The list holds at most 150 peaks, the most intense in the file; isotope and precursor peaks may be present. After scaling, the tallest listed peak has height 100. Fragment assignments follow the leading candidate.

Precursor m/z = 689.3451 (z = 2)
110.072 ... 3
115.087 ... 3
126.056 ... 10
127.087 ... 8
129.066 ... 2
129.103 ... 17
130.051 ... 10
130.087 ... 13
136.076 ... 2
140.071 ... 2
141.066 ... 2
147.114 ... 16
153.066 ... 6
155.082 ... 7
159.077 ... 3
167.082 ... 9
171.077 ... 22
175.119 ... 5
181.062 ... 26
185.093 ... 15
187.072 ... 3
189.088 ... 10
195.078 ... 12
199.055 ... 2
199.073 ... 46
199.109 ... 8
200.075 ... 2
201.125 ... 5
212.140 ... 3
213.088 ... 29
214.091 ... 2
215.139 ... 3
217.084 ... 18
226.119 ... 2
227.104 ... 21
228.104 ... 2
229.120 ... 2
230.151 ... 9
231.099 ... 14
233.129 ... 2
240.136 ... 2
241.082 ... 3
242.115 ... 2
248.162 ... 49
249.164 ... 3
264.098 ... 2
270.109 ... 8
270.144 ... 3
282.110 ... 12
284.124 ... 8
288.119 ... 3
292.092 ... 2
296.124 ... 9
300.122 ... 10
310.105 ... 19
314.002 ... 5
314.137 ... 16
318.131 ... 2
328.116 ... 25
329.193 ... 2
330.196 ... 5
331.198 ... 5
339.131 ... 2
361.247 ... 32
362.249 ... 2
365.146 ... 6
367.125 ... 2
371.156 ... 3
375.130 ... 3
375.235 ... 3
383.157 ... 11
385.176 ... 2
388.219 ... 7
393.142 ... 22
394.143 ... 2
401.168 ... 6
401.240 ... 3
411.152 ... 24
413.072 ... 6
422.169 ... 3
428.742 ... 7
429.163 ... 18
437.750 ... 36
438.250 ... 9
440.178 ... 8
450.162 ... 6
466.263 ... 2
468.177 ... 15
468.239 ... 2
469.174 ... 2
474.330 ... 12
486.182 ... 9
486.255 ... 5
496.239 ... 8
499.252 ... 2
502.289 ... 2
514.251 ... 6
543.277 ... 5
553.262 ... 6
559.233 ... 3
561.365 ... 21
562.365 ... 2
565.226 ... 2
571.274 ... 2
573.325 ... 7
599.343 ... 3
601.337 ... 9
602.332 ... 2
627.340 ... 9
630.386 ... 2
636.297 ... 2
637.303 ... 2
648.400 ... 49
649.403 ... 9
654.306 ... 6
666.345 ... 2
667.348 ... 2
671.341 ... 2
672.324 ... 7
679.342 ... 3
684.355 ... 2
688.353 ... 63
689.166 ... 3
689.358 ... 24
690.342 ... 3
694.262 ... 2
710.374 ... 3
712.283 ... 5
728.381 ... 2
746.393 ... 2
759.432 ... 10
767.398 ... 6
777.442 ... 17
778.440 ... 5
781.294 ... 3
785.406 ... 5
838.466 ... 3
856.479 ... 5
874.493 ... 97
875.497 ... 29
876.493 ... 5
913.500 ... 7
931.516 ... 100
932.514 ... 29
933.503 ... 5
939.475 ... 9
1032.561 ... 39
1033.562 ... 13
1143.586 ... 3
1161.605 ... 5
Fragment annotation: y1 +K (147.11); y2 +T (248.16); y3 +I (361.25); y4 +I (474.33); y5 +S (561.37); y6 +S (648.40); y7 +E (777.44); y8 +P (874.49); y8++ (437.75); y9 +G (931.52); y9++ (466.26); y10 +T (1032.56); y11 +E (1161.61); b2 +ES (217.08); y1-H2O (129.10); y1-NH3 (130.09); y2-H2O (230.15); y6-H2O (630.39); y7-H2O (759.43); y8-H2O (856.48); y8-H2O++ (428.74); y9-H2O (913.50); y11-H2O (1143.59); b2-H2O (199.07); b3-H2O (328.12); b4-H2O (429.16); b5-H2O (486.18); b7-H2O (712.28); a2 (189.09); a3 (318.13); internal-GP-CO (127.09); internal-TG-H2O (141.07); internal-GP (155.08); internal-TG (159.08); internal-PE-CO (199.11); internal-SI (201.13); internal-ET-H2O (213.09); internal-IT (215.14); internal-PE (227.10); internal-ET (231.10); internal-ETG-H2O (270.11); internal-GPE (284.12); internal-ETG (288.12); internal-PES-H2O (296.12); internal-PES (314.14); internal-GPES (371.16); internal-ETGP (385.18); internal-PESS (401.17); internal-SSII (401.24); internal-PESSI (514.25); internal-PESSII (627.34); b2-H2O M+1 (200.08); internal-ET-H2O M+1 (214.09); y2 M+1 (249.16); y3 M+1 (362.25); y8++ M+1 (438.25); y5 M+1 (562.37); y6 M+1 (649.40); y7 M+1 (778.44); y8 M+1 (875.50); y8 M+2 (876.49); y9 M+1 (932.51); y10 M+1 (1033.56)
Best candidate: ESETGPESSIITK
Match probability: 99%
PTMs: none; Formula: C57H96N14O25; Mass error: +6.2 ppm; Explained intensity: 64%; Bonds covered: 11 of 12; Organism: Homo sapiens; Neutral mass: 1376.676 Da

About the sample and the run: Material from Homo sapiens was analysed. The method of fragmentation was HCD.